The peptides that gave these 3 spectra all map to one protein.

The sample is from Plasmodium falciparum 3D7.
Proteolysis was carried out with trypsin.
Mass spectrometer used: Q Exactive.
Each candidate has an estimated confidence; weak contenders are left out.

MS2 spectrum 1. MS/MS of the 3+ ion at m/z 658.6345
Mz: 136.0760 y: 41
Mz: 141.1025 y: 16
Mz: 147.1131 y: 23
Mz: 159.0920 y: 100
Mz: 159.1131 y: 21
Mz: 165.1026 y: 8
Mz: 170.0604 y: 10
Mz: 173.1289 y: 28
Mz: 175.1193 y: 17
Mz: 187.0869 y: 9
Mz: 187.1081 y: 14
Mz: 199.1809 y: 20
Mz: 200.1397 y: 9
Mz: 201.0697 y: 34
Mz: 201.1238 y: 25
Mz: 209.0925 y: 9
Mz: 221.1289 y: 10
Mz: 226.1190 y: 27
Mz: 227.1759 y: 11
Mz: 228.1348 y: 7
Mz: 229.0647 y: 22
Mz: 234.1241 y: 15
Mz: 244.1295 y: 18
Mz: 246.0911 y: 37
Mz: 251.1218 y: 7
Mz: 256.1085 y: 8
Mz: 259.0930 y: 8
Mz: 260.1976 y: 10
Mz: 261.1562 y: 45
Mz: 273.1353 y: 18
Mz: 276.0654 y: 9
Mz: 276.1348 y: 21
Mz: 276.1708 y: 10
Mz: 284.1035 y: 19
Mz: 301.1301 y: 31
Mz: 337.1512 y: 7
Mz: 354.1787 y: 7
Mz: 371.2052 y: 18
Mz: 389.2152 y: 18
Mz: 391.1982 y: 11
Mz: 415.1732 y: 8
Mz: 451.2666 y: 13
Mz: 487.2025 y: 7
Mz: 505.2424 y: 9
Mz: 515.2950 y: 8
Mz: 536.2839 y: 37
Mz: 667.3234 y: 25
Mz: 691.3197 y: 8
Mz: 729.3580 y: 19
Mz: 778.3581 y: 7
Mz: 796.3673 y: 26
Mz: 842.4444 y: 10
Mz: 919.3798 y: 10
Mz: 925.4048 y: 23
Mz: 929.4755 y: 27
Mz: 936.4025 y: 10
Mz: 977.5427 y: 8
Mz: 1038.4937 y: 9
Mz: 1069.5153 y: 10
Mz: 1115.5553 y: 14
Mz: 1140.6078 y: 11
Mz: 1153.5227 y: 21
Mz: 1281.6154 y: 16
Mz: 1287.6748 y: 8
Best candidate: MNWNFKDIEEMFQNK
Confidence in the match: very high, 99%
Alternative assignments: nothing close
Fragment assignments: 147.1131 = y(1), 159.0920 = imm W, 229.0647 = b(2)-NH3, 244.1295 = y(2)-NH3, 246.0911 = b(2), 261.1562 = y(2), 371.2052 = y(3)-H2O, 389.2152 = y(3), 391.1982 = internal FKD, 415.1732 = internal NWN, 487.2025 = internal DIEE, 505.2424 = internal NFKD, 536.2839 = y(4), 667.3234 = y(5), 778.3581 = y(6)-H2O, 796.3673 = y(6), 919.3798 = b(7)-NH3, 925.4048 = y(7), 936.4025 = b(7), 1038.4937 = y(8), 1153.5227 = y(9), 1281.6154 = y(10)

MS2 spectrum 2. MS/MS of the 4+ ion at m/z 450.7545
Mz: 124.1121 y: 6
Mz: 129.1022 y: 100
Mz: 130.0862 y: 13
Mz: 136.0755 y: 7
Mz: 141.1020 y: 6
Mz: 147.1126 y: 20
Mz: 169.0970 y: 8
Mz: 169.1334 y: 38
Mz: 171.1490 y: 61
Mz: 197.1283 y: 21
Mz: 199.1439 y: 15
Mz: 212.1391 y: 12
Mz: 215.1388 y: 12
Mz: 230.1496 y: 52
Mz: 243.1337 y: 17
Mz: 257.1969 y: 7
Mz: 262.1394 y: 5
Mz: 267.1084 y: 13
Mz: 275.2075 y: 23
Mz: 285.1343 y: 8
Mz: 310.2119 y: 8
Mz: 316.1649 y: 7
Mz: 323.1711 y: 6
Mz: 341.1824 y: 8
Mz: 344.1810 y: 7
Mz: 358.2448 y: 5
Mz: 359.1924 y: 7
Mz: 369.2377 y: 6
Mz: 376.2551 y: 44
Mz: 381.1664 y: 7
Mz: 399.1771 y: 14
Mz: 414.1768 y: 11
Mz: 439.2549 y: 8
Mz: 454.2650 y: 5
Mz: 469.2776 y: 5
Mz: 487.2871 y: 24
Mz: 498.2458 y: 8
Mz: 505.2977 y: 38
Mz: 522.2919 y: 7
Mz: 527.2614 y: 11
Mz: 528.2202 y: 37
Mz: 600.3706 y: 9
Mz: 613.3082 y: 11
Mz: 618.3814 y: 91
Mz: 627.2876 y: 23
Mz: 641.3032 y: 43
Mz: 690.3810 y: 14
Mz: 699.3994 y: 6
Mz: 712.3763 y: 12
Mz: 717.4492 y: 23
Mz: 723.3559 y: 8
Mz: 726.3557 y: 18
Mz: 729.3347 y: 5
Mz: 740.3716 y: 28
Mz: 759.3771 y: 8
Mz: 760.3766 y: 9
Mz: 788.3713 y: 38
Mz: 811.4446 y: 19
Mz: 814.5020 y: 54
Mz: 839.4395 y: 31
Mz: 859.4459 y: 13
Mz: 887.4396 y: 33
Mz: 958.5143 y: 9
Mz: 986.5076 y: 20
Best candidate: VVNFHELFPVLETKK
Confidence in the match: very high, 99%
Alternative assignments: nothing close
Fragment assignments: 129.1022 = y(1)-H2O, 130.0862 = y(1)-NH3, 147.1126 = y(1), 171.1490 = a(2), 199.1439 = b(2), 257.1969 = y(2)-H2O, 275.2075 = y(2), 310.2119 = internal PVL, 341.1824 = internal ETK-H2O, 344.1810 = internal LET, 358.2448 = y(3)-H2O, 359.1924 = internal ETK, 376.2551 = y(3), 399.1771 = internal NFH, 414.1768 = internal FHE, 439.2549 = internal PVLE, 487.2871 = y(4)-H2O, 498.2458 = internal VNFH, 505.2977 = y(4), 527.2614 = internal FHEL, 528.2202 = internal NFHE, 600.3706 = y(5)-H2O, 618.3814 = y(5), 717.4492 = y(6), 726.3557 = b(6), 811.4446 = a(7), 814.5020 = y(7), 839.4395 = b(7), 958.5143 = a(8), 986.5076 = b(8)

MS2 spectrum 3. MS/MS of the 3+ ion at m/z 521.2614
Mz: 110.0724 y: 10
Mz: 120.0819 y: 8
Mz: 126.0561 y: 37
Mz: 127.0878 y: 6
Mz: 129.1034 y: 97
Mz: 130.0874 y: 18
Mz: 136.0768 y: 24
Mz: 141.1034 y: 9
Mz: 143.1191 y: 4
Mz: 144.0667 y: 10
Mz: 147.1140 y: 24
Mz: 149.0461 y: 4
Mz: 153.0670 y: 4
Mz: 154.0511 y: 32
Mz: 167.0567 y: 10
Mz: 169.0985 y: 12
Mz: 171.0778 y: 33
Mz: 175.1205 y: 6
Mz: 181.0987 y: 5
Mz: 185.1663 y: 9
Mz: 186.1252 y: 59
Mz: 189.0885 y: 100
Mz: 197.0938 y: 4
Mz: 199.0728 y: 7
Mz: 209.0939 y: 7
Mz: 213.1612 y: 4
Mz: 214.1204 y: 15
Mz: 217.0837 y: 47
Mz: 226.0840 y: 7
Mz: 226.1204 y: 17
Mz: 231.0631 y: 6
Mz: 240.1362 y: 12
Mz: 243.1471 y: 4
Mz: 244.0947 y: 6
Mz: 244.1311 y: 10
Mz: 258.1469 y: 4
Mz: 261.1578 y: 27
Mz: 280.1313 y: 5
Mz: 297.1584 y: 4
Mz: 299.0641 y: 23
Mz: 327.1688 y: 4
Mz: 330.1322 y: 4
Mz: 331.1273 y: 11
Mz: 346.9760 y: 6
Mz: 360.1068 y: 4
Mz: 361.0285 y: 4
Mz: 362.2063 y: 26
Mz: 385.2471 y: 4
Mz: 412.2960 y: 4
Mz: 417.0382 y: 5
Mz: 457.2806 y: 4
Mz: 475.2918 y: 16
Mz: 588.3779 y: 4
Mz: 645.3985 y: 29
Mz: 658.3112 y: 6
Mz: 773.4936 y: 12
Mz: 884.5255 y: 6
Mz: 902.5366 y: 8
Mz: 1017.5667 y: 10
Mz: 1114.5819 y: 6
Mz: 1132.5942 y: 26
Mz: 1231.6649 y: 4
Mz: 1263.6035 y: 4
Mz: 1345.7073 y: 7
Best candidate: SENVDDEKGLLTNK
Confidence in the match: very high, 99%
Alternative assignments: nothing close
Fragment assignments: 129.1034 = y(1)-H2O, 130.0874 = y(1)-NH3, 147.1140 = y(1), 186.1252 = internal KG, 189.0885 = a(2), 199.0728 = b(2)-H2O, 214.1204 = internal NV, 217.0837 = b(2), 226.0840 = internal EN-H2O, 231.0631 = internal DD, 240.1362 = internal EK-H2O, 243.1471 = y(2)-H2O, 244.0947 = internal EN, 244.1311 = y(2)-NH3, 258.1469 = internal EK, 261.1578 = y(2), 330.1322 = internal VDD, 331.1273 = b(3), 360.1068 = internal DDE, 362.2063 = y(3), 385.2471 = internal GLLT, 412.2960 = internal KGLL, 457.2806 = y(4)-H2O, 475.2918 = y(4), 588.3779 = y(5), 645.3985 = y(6), 773.4936 = y(7), 884.5255 = y(8)-H2O, 902.5366 = y(8), 1017.5667 = y(9), 1114.5819 = y(10)-H2O, 1132.5942 = y(10), 1231.6649 = y(11), 1345.7073 = y(12)

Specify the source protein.
Uncharacterized protein (PF3D7_1248700, Q8I4U7).